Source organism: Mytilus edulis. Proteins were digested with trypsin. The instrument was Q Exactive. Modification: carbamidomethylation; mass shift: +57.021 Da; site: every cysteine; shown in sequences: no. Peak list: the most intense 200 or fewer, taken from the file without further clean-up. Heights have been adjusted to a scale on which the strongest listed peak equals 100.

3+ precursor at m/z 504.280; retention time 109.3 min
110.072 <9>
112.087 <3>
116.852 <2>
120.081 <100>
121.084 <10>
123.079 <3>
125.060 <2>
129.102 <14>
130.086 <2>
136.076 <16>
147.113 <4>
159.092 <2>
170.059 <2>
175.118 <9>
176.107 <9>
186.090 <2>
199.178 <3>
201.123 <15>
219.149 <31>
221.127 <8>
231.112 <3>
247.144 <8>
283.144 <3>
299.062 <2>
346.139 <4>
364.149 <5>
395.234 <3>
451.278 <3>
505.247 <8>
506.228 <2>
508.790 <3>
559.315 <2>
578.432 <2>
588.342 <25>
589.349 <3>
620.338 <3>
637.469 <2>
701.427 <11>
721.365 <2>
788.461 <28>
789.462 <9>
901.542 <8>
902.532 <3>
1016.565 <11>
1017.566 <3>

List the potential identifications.
FVFTDISIGLKDR, very strong

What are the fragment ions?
{"112.087": "imm. R-NH3", "120.081": "imm. F", "121.084": "imm. F isotope", "175.118": "y1", "201.123": "int(IS)", "219.149": "a2", "247.144": "b2", "346.139": "int(FTD-H2O)", "364.149": "int(FTD)", "451.278": "y8 2+", "508.790": "y9 2+", "559.315": "y10 2+", "588.342": "y5", "589.349": "y5 isotope", "701.427": "y6", "788.461": "y7", "789.462": "y7 isotope", "901.542": "y8", "1016.565": "y9", "1017.566": "y9 isotope"}

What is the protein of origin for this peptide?
MRPS22 (MEDL_51162, A0A8S3U5S4), residues 76 to 88; number of other genes with the same peptide: 1.

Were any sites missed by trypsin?
1 found, after K11.